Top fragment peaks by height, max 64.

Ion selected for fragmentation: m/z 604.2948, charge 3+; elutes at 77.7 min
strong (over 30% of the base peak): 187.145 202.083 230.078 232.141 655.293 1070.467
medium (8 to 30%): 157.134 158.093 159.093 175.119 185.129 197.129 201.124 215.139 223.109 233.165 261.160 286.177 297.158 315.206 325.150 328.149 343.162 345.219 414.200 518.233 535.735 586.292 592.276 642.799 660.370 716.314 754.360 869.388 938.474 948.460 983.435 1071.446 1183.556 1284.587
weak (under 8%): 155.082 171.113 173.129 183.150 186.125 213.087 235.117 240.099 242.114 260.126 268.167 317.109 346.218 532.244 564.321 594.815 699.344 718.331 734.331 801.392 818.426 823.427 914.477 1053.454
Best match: [+57.0215]-DGLALTLSNDVHGNDGR (0.70) or none of these (0.30)
Neutral mass: 1809.863 Da
Peak assignments:
y1 175.119
y2 232.141
y5 518.233
y6 655.293
y6(2+) 328.149
y7 754.360
y8 869.388
y9 983.435
y10 1070.467
y10(2+) 535.735
y11 1183.556
y11(2+) 592.276
y12 1284.587
y12(2+) 642.799
y13(2+) 699.344
b2 230.078
b3 343.162
b4 414.200
y1-17 158.093
b3-18 325.150
a2 202.083
internal LA-28 157.134
internal GL 171.113
internal LS-28 173.129
internal LA 185.129
internal LT-28 187.145
internal LT-18 197.129
internal LS 201.124
internal LT 215.139
internal ALT-18 268.167
internal ALT 286.177
internal SND 317.109

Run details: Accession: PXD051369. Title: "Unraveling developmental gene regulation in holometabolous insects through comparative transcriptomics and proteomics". Sample: Bombyx mori. Sample details: material: whole animal; time: pupa, day 3 post-pupation; stage: pupa. Proteins were digested with trypsin. Instrument used: Orbitrap Exploris 480. Fragmentation used: HCD.